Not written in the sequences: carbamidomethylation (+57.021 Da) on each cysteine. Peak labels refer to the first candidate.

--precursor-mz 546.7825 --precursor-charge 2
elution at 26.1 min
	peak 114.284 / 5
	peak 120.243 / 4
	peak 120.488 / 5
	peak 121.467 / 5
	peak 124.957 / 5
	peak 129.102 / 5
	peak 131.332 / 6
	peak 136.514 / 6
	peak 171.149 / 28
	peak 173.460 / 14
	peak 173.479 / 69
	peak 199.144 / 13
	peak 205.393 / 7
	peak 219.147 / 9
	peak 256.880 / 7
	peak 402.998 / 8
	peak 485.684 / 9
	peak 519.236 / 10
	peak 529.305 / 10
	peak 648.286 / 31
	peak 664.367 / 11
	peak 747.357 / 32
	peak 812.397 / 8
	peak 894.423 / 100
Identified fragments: 519.236 y4; 648.286 y5; 747.357 y6; 894.423 y7; 199.144 b2; 129.102 y1-H2O; 171.149 a2
Best candidate: VVFVEDQEK, 99%
Modified residues: none
Chemical formula: C49H77N11O17
Precursor error: +0.5 ppm
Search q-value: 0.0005
Protein: RNA helicase (sum3, B6JWK9)
Location: 401-409
Species: Schizosaccharomyces japonicus
Measured neutral mass: 1091.550 Da
Order taken from the database: D6-K9

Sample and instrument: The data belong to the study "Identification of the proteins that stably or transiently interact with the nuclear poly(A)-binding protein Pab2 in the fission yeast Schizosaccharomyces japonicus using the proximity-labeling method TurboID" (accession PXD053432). Sampled organism(s): Schizosaccharomyces japonicus. Cells lysed in RIPA buffer; biotinylated proteins captured on streptavidin beads, trypsin-digested, desalted on SOLAµ plates; label-free nanoLC-MS/MS (Easy-nLC 1200, 60-min C18 gradient) on Orbitrap Fusion; MaxQuant search. Digestion was done with trypsin. The peptide ions were fragmented by HCD; the mass spectrometer was Orbitrap Fusion.